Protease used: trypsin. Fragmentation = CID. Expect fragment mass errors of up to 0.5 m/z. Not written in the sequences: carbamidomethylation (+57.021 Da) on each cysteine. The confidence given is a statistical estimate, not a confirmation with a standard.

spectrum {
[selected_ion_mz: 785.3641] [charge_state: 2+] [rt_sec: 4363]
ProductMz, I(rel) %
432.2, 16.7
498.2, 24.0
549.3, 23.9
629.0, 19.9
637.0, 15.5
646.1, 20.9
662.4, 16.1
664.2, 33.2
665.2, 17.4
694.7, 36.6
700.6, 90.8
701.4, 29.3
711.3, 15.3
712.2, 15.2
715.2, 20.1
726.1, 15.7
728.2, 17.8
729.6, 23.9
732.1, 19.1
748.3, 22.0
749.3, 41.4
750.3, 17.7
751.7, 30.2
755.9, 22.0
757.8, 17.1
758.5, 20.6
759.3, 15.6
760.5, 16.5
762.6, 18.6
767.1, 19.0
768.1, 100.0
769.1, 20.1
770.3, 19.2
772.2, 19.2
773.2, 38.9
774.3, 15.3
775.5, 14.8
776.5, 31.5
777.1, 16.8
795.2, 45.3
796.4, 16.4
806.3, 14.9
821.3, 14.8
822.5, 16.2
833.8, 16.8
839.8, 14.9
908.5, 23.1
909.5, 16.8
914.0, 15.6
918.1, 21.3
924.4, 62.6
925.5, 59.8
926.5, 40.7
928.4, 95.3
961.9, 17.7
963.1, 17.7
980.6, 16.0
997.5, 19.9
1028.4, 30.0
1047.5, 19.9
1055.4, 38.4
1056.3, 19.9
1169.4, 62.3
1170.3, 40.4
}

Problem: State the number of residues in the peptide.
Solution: It contains 13 residues.

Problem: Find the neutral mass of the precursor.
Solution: 1568.714 Da, found by subtracting 1.00728 from the m/z and multiplying the difference by 2.

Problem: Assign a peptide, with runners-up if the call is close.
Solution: LGMVNMEMDFLNR, 99%

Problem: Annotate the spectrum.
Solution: 700.6 (y(11)^2) | 924.4 (y(7)) | 1169.4 (y(9)) | 795.2 (y(6)) | 1170.3 (y(9)+i) | 1055.4 (y(8)) | 664.2 (y(5)) | 776.5 (precursor-H2O^2) | 498.2 (b(5)-NH3) | 549.3 (y(4)) | 646.1 (b(6)) | 1056.3 (y(8)+i) | 665.2 (y(5)+i) | 796.4 (y(6)+i)

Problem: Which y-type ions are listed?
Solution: y4, y5, y6, y7, y8, y9 and y11.